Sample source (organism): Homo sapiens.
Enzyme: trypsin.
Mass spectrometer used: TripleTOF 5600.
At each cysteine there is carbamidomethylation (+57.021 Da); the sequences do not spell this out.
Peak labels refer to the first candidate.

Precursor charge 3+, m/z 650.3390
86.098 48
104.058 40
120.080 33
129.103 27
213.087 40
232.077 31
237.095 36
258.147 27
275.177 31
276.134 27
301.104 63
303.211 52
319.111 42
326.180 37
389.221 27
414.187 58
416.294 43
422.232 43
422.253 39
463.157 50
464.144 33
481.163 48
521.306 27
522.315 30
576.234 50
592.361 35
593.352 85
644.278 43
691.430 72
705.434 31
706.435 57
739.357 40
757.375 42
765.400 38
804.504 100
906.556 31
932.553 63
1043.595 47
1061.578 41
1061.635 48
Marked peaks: [(303.211, "y(3)"), (416.294, "y(4)"), (691.430, "y(6)"), (804.504, "y(7)"), (932.553, "y(8)"), (232.077, "b(2)"), (319.111, "b(3)"), (644.278, "b(6)"), (757.375, "b(7)"), (129.103, "y(1)-H2O"), (1043.595, "y(9)-H2O"), (301.104, "b(3)-H2O"), (414.187, "b(4)-H2O"), (739.357, "b(7)-H2O"), (389.221, "internal LQF"), (86.098, "imm. L/I"), (120.080, "imm. F")]
Proposed sequence: CASIPDIMEQLQFIGVK
Posterior probability: 0.90
Mods: only the fixed ones | Monoisotopic mass: 1947.9798 Da | Precursor error: +7.9 ppm | Intensity explained: 47% | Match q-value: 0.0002 | Source protein: DBH-like monooxygenase protein 1 (MOXD1, Q6UVY6) | Protein positions: 480-496 | Measured neutral mass: 1947.995 Da | Order not fixed by the main ion series: C1-A2, I4-D6, M8-E9, Q12-F13, G15-K17